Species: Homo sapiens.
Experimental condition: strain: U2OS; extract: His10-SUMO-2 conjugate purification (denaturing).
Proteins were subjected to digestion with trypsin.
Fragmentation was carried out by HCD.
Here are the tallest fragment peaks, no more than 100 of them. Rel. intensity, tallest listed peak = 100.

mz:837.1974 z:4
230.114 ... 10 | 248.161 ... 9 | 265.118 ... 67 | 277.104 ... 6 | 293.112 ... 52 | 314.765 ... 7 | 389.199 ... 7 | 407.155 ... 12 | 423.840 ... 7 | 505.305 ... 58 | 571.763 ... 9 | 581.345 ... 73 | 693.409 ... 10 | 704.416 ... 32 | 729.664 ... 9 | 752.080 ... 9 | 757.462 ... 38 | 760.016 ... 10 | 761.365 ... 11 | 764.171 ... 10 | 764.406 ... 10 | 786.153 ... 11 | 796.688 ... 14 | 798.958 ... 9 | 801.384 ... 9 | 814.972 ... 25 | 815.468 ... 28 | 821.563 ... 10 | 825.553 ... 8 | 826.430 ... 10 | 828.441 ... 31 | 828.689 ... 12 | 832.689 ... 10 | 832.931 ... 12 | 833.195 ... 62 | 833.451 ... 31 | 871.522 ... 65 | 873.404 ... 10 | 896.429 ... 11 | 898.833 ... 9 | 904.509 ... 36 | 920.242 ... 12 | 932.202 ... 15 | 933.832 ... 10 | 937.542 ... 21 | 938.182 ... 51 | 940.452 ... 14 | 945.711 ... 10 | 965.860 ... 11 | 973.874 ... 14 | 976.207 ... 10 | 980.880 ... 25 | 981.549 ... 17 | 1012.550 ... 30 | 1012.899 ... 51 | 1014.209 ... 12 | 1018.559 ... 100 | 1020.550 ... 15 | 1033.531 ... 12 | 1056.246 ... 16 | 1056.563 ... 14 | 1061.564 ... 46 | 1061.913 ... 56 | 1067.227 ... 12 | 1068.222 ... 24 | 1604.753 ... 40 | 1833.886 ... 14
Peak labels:
mz,ion
248.161,y2
704.416,y6
757.462,y13 2+
505.305,y13 3+
814.972,y14 2+
871.522,y15 2+
581.345,y15 3+
904.509,y24 3+
937.542,y25 3+
1018.559,y27 3+
764.171,y27 4+
1061.564,y28 3+
293.112,b2
407.155,b3
1604.753,b14
1033.531,b27 3+
1067.227,b28 3+
1020.550,y18-NH3 2+
801.384,b7-H2O
265.118,a2
832.689,precursor-H2O 4+
832.931,precursor-NH3 4+
815.468,y14 2+ iso1
Putative peptide: YENEVALRQSVEADIN(deam)GLRRVLDELTLTK (0.90)
Mods: deamidation on N16; Formula: C144H241N41O50; Matched intensity: 51%; Protein match: Keratin, type I cytoskeletal 10 (KRT10, P13645); Taxon: Homo sapiens